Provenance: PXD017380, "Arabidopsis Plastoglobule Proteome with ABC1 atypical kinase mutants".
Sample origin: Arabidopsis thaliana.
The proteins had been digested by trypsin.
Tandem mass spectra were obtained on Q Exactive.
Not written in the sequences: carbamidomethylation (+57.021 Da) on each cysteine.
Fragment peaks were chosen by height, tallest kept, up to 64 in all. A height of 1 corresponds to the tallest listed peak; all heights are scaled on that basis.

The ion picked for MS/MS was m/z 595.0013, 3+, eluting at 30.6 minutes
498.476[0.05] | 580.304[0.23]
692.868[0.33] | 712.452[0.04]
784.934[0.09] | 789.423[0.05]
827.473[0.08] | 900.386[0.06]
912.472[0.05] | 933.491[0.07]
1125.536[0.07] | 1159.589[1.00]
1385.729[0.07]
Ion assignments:
  789.423 y7
  933.491 y9 +GS
  1159.589 y11 +PE
  580.304 y11++
  692.868 y13++ +PK
  784.934 y15++ +AI
Assignment: LTAIPKPEGSVTDVDLK (confidence 0.90)
Bonds covered: 5 of 16 | Observed mass: 1781.982 Da | Residues the ladder does not order: L1-T2, A3-I4, P5-K6, P7-E8, G9-S10, V11-K17